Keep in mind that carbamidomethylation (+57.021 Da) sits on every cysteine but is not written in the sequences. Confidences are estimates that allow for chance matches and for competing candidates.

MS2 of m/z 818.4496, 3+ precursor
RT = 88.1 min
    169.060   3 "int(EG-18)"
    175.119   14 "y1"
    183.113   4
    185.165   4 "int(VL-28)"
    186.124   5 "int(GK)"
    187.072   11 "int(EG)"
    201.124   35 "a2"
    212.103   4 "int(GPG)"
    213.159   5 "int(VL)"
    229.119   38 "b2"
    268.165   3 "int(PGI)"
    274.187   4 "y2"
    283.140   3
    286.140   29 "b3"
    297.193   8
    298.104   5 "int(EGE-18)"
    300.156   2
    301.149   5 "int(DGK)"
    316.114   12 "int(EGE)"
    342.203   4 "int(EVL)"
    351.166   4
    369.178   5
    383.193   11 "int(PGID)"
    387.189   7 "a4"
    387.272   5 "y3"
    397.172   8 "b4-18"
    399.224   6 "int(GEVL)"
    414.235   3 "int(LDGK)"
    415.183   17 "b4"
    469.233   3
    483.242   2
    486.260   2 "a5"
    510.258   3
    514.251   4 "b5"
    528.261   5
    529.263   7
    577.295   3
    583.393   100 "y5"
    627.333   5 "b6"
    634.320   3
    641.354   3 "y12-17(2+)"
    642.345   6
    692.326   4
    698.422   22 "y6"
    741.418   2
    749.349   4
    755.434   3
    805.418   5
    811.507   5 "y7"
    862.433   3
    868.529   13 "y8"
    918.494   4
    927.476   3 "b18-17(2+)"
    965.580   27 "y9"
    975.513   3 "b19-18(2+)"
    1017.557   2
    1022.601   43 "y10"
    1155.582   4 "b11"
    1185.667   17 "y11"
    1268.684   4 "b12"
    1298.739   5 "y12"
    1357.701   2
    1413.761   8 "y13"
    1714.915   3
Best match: VEGEVLLDGKDLYGPGIDPVLVR, probability 99%
Molecular formula: C111H181N27O35; Theoretical neutral mass: 2452.3213 Da; Share of listed intensity explained: 85%; Cleavages seen: 17 of 22; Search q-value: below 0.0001; Observed mass: 2452.327 Da

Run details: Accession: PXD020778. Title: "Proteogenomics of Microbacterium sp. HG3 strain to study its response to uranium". Organism of origin: Microbacterium sp. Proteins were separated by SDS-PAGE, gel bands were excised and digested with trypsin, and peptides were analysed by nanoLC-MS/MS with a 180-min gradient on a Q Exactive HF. Sample conditions: strain: HG3. The digesting enzyme was trypsin. The data come from Q Exactive HF.